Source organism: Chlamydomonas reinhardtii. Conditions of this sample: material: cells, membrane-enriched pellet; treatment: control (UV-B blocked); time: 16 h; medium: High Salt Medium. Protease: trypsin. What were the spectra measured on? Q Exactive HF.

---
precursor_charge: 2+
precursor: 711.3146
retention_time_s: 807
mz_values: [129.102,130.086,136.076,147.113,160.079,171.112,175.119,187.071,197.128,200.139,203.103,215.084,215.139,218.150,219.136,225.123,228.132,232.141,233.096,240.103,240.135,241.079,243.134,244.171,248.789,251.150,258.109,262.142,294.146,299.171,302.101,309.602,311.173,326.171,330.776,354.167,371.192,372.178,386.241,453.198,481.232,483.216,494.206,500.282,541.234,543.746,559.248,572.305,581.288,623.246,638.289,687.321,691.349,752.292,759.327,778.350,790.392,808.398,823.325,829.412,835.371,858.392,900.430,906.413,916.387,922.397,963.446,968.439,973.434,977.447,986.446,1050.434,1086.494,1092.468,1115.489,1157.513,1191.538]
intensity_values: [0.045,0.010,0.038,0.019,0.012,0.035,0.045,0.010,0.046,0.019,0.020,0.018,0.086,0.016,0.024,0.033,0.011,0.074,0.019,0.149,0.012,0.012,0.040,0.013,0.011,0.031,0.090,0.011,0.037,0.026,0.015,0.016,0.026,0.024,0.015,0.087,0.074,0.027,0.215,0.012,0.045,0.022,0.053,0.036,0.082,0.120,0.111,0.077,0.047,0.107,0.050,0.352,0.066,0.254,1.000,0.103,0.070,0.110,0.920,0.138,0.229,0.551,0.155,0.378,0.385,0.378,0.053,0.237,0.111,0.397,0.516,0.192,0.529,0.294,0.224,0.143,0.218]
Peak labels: 175.119: y1, 215.139: a2, 225.123: b2-H2O, 232.141: y2, 243.134: b2, 299.171: internal QVA, 354.167: b3-H2O, 371.192: internal LEQ, 372.178: b3, 483.216: b4-NH3, 494.206: y4, 559.248: y5-CH4SO, 581.288: b5-H2O, 623.246: y5, 638.289: y11-NH3²⁺, 752.292: y6, 759.327: y7-CH4SO, 823.325: y7, 858.392: y8-CH4SO, 922.397: y8
Ranking: {"ELEQVAEEM[Oxidation]DGR": "high"}
Chemical formula: C56H92N16O25S
Matched intensity: 39%
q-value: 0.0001
Protein: Uncharacterized protein (CHLRE_02g142800v5, A8J0Q8)
Residues: 99-110
Residues whose order the peaks leave open: E1-L2, M9-D10